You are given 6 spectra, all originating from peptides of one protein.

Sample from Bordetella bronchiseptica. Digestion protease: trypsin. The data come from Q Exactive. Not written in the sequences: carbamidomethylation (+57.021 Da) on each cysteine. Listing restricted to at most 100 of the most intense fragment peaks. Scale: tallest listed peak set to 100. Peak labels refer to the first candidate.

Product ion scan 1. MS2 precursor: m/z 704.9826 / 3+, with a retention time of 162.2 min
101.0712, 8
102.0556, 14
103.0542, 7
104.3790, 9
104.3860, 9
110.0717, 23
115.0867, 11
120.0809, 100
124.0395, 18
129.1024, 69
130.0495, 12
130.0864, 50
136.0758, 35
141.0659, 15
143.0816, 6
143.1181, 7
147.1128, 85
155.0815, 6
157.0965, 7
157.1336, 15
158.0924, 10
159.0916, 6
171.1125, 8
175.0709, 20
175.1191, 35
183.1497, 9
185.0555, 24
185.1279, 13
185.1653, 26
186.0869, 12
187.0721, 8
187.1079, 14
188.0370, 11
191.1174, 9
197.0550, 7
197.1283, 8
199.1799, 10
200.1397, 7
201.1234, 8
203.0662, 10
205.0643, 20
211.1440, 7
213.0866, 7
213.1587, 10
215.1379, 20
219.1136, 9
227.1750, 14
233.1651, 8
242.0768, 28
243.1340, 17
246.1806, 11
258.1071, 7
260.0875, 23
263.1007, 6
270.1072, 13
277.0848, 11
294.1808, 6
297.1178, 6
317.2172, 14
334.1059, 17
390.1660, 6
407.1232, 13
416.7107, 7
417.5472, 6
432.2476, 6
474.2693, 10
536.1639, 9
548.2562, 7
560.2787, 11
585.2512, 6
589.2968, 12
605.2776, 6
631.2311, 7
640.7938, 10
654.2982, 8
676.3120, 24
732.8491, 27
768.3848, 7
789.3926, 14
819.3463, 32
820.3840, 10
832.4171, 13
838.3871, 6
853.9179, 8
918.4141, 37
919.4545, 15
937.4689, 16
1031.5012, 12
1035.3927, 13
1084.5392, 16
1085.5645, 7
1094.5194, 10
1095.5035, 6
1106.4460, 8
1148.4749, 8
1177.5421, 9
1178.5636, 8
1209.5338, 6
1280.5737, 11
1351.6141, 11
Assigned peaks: imm E (102.0556); int AA-CO (115.0867); imm F (120.0809); y1-H2O (129.1024); y1-NH3 (130.0864); int AA (143.0816); int AV-CO (143.1181); y1 (147.1128); int LA-CO (157.1336); int AV (171.1125); a2 (175.0709); b2-H2O (185.0555); int LA (185.1279); int AD (187.0721); int LL-CO (199.1799); b2 (203.0662); int GM[Oxidation] (205.0643); int EL-CO (215.1379); int LL (227.1750); b3-H2O (242.0768); int EL (243.1340); y2 (246.1806); int AAD (258.1071); b3 (260.0875); int DF (263.1007); int M[Oxidation]E (277.0848); y3 (317.2172); int GM[Oxidation]E (334.1059); int M[Oxidation]EL (390.1660); b4 (407.1232); y7++ (416.7107); y4 (432.2476); b5 (536.1639); b6-CH4SO (585.2512); y10++ (605.2776); b6-H2O (631.2311); y11++ (640.7938); y12++ (676.3120); y13++ (732.8491); y14++ (789.3926); y7 (832.4171); y15++ (853.9179); y16-H2O++ (918.4141); y9 (1094.5194); b11-H2O (1148.4749); y10 (1209.5338); y11 (1280.5737); y12 (1351.6141)
Putative peptide: DSGM[Oxidation]ELLAADFDERDDAVK (99%)
Probably co-isolated: NTPHLSSTVFIVDDDEAVR [z=3] - y1 (175.1191); y4 (474.2693); y5 (589.2968); y7 (819.3463); b9 (937.4689); y9 (1031.5012); b10 (1084.5392); y10 (1178.5636)

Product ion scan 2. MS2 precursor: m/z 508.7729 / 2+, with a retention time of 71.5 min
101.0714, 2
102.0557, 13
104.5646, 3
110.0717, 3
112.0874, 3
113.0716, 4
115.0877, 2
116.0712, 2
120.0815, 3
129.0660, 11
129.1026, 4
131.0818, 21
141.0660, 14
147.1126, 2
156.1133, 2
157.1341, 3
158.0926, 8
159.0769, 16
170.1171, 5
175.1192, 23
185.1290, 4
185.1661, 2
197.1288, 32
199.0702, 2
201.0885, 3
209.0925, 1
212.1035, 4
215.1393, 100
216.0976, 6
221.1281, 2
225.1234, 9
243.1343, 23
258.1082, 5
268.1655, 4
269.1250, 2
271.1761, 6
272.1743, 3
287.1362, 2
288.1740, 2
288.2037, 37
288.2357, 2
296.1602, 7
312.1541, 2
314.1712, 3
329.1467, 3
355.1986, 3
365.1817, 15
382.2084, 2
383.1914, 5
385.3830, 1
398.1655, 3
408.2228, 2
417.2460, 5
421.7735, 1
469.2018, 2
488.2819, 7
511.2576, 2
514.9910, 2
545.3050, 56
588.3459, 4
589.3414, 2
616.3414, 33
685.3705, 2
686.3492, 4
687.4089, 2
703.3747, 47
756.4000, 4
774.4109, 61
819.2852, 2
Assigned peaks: int AG-CO (101.0714); a1 (102.0557); imm R-NH3 (112.0874); int AG (129.0660); int AS-CO (131.0818); int AS-H2O (141.0660); int LA-CO (157.1341); y1-NH3 (158.0926); int AS (159.0769); y1 (175.1192); int LA (185.1290); int AE (201.0885); a2 (215.1393); int SAG (216.0976); b2-H2O (225.1234); b2 (243.1343); int GAE (258.1082); y2-NH3 (271.1761); int ASAG (287.1362); y2 (288.2037); b3-H2O (296.1602); b3 (314.1712); int AGAE (329.1467); b4-H2O (383.1914); y3 (417.2460); y4 (488.2819); y5 (545.3050); y6 (616.3414); y7-NH3 (686.3492); y7 (703.3747); y8-H2O (756.4000); y8 (774.4109)
Putative peptide: ELASAGAEIR (99%)

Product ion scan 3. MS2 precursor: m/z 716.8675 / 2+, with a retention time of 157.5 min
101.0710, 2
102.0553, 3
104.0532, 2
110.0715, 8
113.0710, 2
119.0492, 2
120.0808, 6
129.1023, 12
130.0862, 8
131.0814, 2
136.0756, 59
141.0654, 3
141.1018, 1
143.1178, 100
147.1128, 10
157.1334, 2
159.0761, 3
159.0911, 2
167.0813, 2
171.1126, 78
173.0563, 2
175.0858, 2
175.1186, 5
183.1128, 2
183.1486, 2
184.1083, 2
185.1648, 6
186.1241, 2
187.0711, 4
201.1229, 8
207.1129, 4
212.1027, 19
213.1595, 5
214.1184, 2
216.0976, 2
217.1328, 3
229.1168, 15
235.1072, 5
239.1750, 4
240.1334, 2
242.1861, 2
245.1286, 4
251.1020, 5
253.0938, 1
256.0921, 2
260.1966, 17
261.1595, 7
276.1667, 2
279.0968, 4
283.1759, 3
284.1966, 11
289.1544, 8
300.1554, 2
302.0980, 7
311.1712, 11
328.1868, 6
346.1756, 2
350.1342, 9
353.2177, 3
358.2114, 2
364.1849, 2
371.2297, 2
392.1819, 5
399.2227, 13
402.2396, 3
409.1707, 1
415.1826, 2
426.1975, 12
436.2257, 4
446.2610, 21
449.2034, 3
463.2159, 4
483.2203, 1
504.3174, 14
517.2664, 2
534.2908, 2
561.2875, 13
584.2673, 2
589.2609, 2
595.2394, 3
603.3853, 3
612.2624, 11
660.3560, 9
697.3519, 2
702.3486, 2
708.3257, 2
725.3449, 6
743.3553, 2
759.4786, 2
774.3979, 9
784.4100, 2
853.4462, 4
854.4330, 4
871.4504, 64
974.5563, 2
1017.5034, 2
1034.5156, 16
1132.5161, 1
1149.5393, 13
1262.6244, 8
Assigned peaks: imm E (102.0553); y1-H2O (129.1023); y1-NH3 (130.0862); imm Y (136.0756); a2 (143.1178); y1 (147.1128); int GE-CO (159.0761); b2 (171.1126); int DG (173.0563); int PN-CO (184.1083); int VL-CO (185.1648); int NV-CO (186.1241); int GE (187.0711); int LD-CO (201.1229); int PN (212.1027); int VL (213.1595); int NV (214.1184); int LD (229.1168); y2-H2O (242.1861); int DY-CO (251.1020); y2 (260.1966); int DY (279.0968); b3 (284.1966); int GEL (300.1554); int DGE (302.0980); int PNV (311.1712); int VLD (328.1868); y3-H2O (371.2297); int LDY (392.1819); b4 (399.2227); int DGEL (415.1826); int PNVD (426.1975); y8++ (436.2257); y4 (446.2610); int PNVDG (483.2203); y5 (561.2875); int PNVDGE (612.2624); y6 (660.3560); y7 (774.3979); y8-H2O (853.4462); b8-H2O (854.4330); y8 (871.4504); y9 (1034.5156); y10-NH3 (1132.5161); y10 (1149.5393); y11 (1262.6244)
Putative peptide: AVLDYPNVDGELK (99%)

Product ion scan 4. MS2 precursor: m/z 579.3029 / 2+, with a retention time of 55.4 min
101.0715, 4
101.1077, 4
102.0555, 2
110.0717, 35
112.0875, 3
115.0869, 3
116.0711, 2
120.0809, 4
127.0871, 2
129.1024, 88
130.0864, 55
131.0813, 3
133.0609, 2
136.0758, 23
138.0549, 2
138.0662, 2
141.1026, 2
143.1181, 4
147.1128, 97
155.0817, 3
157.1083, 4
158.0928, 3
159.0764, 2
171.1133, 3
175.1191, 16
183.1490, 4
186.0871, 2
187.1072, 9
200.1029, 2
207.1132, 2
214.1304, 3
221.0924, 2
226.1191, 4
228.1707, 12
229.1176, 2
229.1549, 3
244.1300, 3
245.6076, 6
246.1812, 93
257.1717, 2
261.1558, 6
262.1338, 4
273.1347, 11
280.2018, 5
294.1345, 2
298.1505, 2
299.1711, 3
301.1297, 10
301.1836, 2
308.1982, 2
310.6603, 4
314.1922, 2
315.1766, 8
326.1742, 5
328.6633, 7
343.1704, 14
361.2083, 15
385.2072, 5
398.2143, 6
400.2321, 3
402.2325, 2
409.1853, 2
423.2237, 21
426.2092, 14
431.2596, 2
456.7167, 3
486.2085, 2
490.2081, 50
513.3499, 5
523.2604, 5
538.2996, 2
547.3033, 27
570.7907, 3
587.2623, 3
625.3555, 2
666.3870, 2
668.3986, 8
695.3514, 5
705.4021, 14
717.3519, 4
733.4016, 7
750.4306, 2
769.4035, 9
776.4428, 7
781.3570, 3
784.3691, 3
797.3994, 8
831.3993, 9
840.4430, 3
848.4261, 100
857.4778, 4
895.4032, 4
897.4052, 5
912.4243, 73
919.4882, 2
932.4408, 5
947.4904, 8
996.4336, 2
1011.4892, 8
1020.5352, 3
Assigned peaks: imm K (101.1077); imm E (102.0555); imm R-NH3 (112.0875); y1-H2O (129.1024); y1-NH3 (130.0864); y1 (147.1128); b2 (214.1304); y2-H2O (228.1707); int ID (229.1176); y2-NH3 (229.1549); y2 (246.1812); b5++ (294.1345); int PPI (308.1982); a3 (315.1766); int PID (326.1742); b3 (343.1704); y3 (361.2083); int PPID (423.2237); b4-CH4SO (426.2092); b8++ (456.7167); b4 (490.2081); b5-CH4SO (523.2604); p-CH4SO++ (547.3033); p-NH3++ (570.7907); b5 (587.2623); y6 (668.3986); b7-CH4SO (733.4016); a7 (769.4035); b7 (797.3994); b8-CH4SO (848.4261); b8-NH3 (895.4032); b8 (912.4243); b9-CH4SO (947.4904); b9 (1011.4892)
Putative peptide: RGEM[Oxidation]PPIDVK (99%)

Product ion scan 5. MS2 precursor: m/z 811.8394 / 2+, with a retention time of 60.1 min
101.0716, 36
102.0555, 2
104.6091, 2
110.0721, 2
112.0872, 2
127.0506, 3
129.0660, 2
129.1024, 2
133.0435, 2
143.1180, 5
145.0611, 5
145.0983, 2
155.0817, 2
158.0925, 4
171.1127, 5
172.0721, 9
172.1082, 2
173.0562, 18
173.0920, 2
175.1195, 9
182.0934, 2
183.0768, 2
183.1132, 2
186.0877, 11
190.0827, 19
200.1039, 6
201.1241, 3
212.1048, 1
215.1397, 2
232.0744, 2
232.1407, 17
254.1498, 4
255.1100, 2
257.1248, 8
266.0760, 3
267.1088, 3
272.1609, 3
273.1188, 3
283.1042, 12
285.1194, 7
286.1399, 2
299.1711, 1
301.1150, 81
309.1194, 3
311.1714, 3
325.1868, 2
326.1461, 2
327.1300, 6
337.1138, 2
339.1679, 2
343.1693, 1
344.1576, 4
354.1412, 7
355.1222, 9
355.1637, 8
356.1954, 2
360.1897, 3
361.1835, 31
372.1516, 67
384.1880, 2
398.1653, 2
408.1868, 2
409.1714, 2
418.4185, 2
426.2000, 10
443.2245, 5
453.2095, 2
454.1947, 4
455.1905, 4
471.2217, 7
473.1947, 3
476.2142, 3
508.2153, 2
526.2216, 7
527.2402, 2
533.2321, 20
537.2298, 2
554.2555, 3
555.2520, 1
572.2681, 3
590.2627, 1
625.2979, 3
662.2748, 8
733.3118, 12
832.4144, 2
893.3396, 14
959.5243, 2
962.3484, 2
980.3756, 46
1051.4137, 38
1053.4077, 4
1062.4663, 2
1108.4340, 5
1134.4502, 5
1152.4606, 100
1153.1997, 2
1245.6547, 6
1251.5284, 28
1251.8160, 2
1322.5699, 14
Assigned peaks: imm Q (101.0716); imm E (102.0555); imm R-NH3 (112.0872); imm C(cam) (133.0435); int AV-CO (143.1180); a2 (145.0611); int TA-CO (145.0983); int TA-H2O (155.0817); y1-NH3 (158.0925); int AV (171.1127); int QA-CO (172.1082); b2 (173.0562); int TA (173.0920); y1 (175.1195); int VT-H2O (183.1132); int GQ (186.0877); int QA (200.1039); int VT (201.1241); int CA (232.0744); y2 (232.1407); int AVT-H2O (254.1498); int GQA (257.1248); int AVT (272.1609); a3 (273.1188); b3-H2O (283.1042); int QAV (299.1711); b3 (301.1150); y3-H2O (343.1693); y3-NH3 (344.1576); b4-H2O (354.1412); b4-NH3 (355.1222); int GQAV (356.1954); y3 (361.1835); b4 (372.1516); a5 (443.2245); b5-H2O (453.2095); b5-NH3 (454.1947); b5 (471.2217); y4 (476.2142); y5 (533.2321); b6-H2O (554.2555); b6 (572.2681); b7-H2O (625.2979); y6 (662.2748); y7 (733.3118); y8 (893.3396); y9 (980.3756); y10 (1051.4137); y11-H2O (1134.4502); y11 (1152.4606); y12 (1251.5284); y13 (1322.5699)
Putative peptide: DGQAVTASCAEGDEGR (99%)

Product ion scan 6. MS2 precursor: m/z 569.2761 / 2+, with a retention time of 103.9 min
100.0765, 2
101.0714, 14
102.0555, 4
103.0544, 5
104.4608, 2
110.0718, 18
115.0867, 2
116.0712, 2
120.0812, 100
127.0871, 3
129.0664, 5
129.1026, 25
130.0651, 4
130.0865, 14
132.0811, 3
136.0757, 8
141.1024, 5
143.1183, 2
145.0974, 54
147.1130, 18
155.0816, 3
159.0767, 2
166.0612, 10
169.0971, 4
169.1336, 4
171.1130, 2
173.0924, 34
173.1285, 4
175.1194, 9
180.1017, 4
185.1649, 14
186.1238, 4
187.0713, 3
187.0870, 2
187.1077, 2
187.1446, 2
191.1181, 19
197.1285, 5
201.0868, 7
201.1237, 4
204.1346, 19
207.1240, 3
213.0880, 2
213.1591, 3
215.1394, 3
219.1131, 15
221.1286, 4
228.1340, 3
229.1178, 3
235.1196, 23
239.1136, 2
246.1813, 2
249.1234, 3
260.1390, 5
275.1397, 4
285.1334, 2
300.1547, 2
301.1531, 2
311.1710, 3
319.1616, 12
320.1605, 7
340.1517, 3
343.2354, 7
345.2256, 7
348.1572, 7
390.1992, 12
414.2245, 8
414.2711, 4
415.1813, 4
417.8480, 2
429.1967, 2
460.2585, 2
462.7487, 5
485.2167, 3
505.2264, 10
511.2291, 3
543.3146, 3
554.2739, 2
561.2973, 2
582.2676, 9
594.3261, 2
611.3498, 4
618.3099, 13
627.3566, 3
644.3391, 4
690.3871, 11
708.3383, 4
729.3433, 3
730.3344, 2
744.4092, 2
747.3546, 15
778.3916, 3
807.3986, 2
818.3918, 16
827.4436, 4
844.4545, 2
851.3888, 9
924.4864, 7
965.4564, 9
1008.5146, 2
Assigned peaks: imm E (102.0555); imm F (120.0812); y1-H2O (129.1026); y1-NH3 (130.0865); a2 (145.0974); y1 (147.1130); b2-H2O (155.0816); int DA-CO (159.0767); b2 (173.0924); y2-H2O (186.1238); int DA (187.0713); y2-NH3 (187.1077); int AF-CO (191.1181); int AE (201.0868); int LD-CO (201.1237); y2 (204.1346); int AF (219.1131); int LD (229.1178); int LDA (300.1547); y3-H2O (301.1531); y3 (319.1616); b3 (320.1605); int FAE (348.1572); y4 (390.1992); int LDAD (415.1813); int AELD (429.1967); y5 (505.2264); y6 (618.3099); y7-H2O (729.3433); y7 (747.3546); y8 (818.3918); y9 (965.4564)
Putative peptide: TAFAELDADGK (99%)
Probably co-isolated: LVPHFEAPVK [z=2] - b2 (213.1591); y2 (246.1813); y3 (343.2354); y4 (414.2711); y5 (543.3146); y6 (690.3871); y7 (827.4436)

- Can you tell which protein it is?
  Phosphoenolpyruvate synthase (ppsA, A0ABR4RGW5).

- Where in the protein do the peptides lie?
  ELASAGAEIR (77-86), TAFAELDADGK (104-114), DGQAVTASCAEGDEGR (442-457), RGEMPPIDVK (472-481), AVLDYPNVDGELK (522-534), DSGMELLAADFDERDDAVK (711-729).

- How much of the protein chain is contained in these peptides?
  10%, that is 79 of 787 residues.